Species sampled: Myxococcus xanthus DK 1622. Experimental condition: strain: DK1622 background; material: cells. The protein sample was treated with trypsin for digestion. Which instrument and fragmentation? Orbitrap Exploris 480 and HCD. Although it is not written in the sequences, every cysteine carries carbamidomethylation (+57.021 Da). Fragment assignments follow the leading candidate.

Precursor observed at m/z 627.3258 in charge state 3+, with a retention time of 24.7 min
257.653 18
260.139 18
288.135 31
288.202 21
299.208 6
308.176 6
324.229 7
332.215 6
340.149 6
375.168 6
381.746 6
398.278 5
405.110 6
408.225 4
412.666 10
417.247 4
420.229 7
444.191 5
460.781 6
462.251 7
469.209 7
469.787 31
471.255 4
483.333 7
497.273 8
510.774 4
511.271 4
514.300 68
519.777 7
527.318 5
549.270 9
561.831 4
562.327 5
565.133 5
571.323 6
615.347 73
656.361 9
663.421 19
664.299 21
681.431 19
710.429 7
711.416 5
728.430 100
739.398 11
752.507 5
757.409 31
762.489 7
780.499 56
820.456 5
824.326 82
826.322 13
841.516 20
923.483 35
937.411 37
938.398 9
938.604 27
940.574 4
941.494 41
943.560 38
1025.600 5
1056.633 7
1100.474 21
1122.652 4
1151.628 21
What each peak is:
- 420.229: y3 +CIK
- 549.270: y4 +E
- 664.299: y5 +D
- 824.326: y6 +C
- 412.666: y6 2+
- 937.411: y7 +I
- 469.209: y7 2+
- 1100.474: y8 +Y
- 483.333: b5
- 681.431: b7 +PT
- 780.499: b8 +V
- 943.560: b9 +Y
- 1056.633: b10 +I
- 663.421: b7-H2O
- 332.215: b7-H2O 2+
- 762.489: b8-H2O
- 381.746: b8-H2O 2+
- 752.507: a8
- 405.110: int CDE
Best hit: KLIAGPTVYICDECIK, probability 99%
Formula: C83H138N20O25S2 | Theoretical neutral mass: 1878.9583 Da | Error: -1.5 ppm | Share of listed intensity explained: 34% | Bonds covered: 8 of 15 | Protein's organism: Myxococcus xanthus | Precursor neutral mass: 1878.956 Da